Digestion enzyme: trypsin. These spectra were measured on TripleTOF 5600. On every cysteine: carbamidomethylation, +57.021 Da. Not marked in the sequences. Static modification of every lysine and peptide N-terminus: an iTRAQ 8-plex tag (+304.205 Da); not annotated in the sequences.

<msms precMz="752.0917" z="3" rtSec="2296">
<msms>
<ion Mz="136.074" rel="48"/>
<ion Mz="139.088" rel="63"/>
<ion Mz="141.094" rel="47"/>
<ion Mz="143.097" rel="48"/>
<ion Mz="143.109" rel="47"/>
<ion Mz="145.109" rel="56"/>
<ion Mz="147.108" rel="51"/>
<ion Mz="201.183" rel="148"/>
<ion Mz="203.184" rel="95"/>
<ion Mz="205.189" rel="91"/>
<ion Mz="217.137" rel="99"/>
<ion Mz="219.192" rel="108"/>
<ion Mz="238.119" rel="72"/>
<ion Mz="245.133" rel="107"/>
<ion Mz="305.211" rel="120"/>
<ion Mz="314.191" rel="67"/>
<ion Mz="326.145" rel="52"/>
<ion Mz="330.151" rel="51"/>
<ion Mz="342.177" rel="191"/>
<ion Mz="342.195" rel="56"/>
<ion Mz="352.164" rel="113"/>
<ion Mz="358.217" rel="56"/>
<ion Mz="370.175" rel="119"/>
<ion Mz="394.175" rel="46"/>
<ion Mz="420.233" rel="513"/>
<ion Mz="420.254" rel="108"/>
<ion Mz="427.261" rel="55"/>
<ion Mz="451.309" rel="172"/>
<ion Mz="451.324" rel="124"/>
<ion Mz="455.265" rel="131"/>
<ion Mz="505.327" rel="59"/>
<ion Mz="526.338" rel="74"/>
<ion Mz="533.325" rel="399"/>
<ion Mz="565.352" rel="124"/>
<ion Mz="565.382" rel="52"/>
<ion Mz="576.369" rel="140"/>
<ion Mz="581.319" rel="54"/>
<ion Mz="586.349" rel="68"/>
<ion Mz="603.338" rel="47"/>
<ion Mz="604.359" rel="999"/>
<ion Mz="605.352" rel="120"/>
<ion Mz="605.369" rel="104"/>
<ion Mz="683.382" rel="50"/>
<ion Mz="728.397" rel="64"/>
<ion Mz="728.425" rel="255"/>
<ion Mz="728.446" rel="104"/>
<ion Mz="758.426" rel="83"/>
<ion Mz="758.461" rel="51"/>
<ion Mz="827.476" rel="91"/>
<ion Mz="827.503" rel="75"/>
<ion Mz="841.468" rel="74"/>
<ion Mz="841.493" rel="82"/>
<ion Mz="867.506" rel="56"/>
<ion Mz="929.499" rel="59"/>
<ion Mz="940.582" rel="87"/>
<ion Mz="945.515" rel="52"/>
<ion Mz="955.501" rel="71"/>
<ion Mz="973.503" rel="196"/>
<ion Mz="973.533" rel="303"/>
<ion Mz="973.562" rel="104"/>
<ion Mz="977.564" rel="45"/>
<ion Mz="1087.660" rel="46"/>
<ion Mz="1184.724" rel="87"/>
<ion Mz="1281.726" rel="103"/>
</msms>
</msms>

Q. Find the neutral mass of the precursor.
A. 2253.253 Da, calculated as (m/z − 1.00728) × 3.

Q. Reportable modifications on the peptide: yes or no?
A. None to report.

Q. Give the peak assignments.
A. y1 +K (451.324), y2 +N (565.352), y3 +Y (728.425), y4 +V (827.503), y5 +L (940.582), y6 +F (1087.660), y8 +PP (1281.726), b1 +D (420.233), b2 +L (533.325), b3 +A (604.359), b5 +PG (758.426), b7 +TN (973.533), b3-18 (586.349), b6-18 (841.468), b7-18 (955.501), a2 (505.327), a3 (576.369), PGTN internal (370.175), PPFL internal (455.265), imm. Y (136.074), cleaved tag (305.211)

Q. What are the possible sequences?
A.
1) DLAPGTNPPFLVYNK (confidence 0.99)

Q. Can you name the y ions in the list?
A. y1, y2, y3, y4, y5, y6 and y8.

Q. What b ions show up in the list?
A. b1, b2, b3, b5 and b7.

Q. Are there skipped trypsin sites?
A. There are none.